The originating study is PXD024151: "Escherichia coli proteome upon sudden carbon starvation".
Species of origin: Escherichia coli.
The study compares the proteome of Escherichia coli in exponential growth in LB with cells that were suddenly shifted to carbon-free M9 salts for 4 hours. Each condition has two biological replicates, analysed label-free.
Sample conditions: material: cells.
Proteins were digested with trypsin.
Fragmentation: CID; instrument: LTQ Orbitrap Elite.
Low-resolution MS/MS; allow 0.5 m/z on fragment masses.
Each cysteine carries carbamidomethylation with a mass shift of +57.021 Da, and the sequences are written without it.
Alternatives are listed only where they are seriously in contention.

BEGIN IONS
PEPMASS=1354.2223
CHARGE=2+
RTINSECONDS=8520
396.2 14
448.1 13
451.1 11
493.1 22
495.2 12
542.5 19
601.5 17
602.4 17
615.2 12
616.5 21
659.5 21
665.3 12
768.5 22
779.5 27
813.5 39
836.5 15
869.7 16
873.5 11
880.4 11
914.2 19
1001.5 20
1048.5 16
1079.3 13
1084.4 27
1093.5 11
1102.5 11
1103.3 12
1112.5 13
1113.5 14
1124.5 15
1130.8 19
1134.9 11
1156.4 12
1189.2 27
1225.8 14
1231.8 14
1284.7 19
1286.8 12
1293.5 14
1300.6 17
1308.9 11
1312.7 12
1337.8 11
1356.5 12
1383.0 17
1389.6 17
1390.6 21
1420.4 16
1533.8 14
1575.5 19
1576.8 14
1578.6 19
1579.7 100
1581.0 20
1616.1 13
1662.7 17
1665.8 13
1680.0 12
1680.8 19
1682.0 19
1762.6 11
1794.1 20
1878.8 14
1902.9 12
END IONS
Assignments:
- 542.5: b5
- 768.5: b7-H2O
- 1112.5: b10-NH3
- 1308.9: b12-NH3
- 1383.0: y13
- 1680.0: y16
- 1794.1: y17
What it could be:
1. FIAPLPFQNTPVVETM[Oxidation]QYGALLGGK 90%
PTMs: oxidation on M16; Elemental formula: C126H195N29O35S; Error: +7.7 ppm; Explained intensity: 10%; Bonds covered: 4 of 24; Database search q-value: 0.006; Observed mass: 2706.430 Da; Order not shown by the fragments: F1-L5, P6-Q8, T10-V12, V13-K25